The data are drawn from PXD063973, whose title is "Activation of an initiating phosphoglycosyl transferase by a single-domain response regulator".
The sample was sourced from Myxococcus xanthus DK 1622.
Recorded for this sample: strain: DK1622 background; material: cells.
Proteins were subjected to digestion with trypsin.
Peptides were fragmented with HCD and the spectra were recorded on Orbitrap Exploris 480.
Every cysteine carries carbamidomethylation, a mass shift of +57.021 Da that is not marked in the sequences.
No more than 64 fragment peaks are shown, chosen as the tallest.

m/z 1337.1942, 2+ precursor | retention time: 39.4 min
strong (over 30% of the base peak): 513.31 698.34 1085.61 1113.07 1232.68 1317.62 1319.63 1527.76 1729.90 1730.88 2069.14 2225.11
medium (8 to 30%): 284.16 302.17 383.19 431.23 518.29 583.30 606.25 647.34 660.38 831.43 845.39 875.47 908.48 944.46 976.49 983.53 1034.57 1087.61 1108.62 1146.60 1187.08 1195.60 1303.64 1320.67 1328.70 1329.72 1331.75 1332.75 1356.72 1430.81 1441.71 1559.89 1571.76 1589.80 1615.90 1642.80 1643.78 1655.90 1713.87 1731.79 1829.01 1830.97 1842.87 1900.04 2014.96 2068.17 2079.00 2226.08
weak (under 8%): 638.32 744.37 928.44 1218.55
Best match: AGQSDFPAAVNGQVVFPLSQFPQLR
Match confidence: 0.99
Lower-ranked matches: nothing close
Molecular formula: C122H185N33O35
Error: +1.0 ppm
Explained intensity: 33%
From protein: Iron-sulfur cluster-binding protein, Rieske family (MXAN_7381, Q1CVT5)
Identified fragments:
| m/z | ion |
|---|---|
| 513.31 | y4 |
| 660.38 | y5 |
| 875.47 | y7 |
| 1085.61 | y9 |
| 1232.68 | y10 |
| 1331.75 | y11 |
| 1430.81 | y12 |
| 1615.90 | y14 |
| 1829.01 | y16 |
| 1900.04 | y17 |
| 2068.17 | y19 |
| 1034.57 | y19(2+) |
| 606.25 | b6 |
| 845.39 | b9 |
| 1441.71 | b15 |
| 1571.76 | b16-NH3 |
| 1328.70 | precursor-NH3(2+) |
| 1332.75 | y11 isotope |
Probably co-isolated: SITFPLGDISDPLPEDTDIETELR, 2+, precursor 1337.16. Ions: b3 302.17, y4 518.29, y5 647.34, y11 1317.62, y13 1527.76